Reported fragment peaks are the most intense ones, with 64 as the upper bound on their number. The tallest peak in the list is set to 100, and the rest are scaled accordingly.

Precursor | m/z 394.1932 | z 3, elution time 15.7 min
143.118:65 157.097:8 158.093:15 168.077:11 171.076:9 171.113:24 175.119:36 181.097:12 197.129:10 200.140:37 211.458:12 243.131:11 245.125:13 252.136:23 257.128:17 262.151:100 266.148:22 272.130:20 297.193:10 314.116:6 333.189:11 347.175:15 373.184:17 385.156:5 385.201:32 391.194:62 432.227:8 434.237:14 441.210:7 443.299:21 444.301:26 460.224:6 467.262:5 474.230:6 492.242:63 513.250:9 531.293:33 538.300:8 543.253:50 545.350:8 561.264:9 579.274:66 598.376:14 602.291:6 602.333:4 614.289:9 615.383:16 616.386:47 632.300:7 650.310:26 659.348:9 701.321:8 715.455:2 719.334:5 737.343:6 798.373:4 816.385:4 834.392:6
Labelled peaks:
158.093 → y1-NH3
175.119 → y1
200.140 → b2
245.125 → y2-NH3
257.128 → b5-H2O^2
262.151 → y2
347.175 → b3
373.184 → y3-H2O
391.194 → y3
460.224 → internal-KM[Oxidation]PS
467.262 → b5-CH4SO
474.230 → y4-H2O
492.242 → y4
513.250 → b5-H2O
538.300 → b6-CH4SO
561.264 → y5-H2O
579.274 → y5
632.300 → y6-H2O
650.310 → y6
719.334 → y7-H2O
737.343 → y7
816.385 → y8-H2O
834.392 → y8
Possible sequences:
#1 AKM[Oxidation]PSASTESR - 99%
Mods: oxidation on M3; Chemical formula: C46H81N15O19S; Calculated monoisotopic mass: 1179.5554 Da; Intensity explained: 48%; Backbone bonds with an ion: 9 of 10; Protein match: E3 ubiquitin-protein ligase UHRF2 (Uhrf2, Q7TMI3); Location: 414-424; Organism: Mus musculus; Measured neutral mass: 1179.558 Da; Residues the ladder does not order: A1-K2

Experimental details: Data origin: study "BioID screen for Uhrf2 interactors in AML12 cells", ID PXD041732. The specimen is from Mus musculus. Recorded for this sample: strain: AML12; material: hepatocyte cell line cells; genotype: doxycycline-inducible Uhrf2-BioID; treatment: doxycycline + MG-132; dose: doxycycline 10 ug/ml, MG-132 5 uM; medium: DMEM, 10% FBS, 1% penicillin/streptomycin, 50 uM biotin; extract: streptavidin pull-down of biotinylated proteins. The peptides come from proteins digested with trypsin. Measurements were performed with Q Exactive HF as the instrument.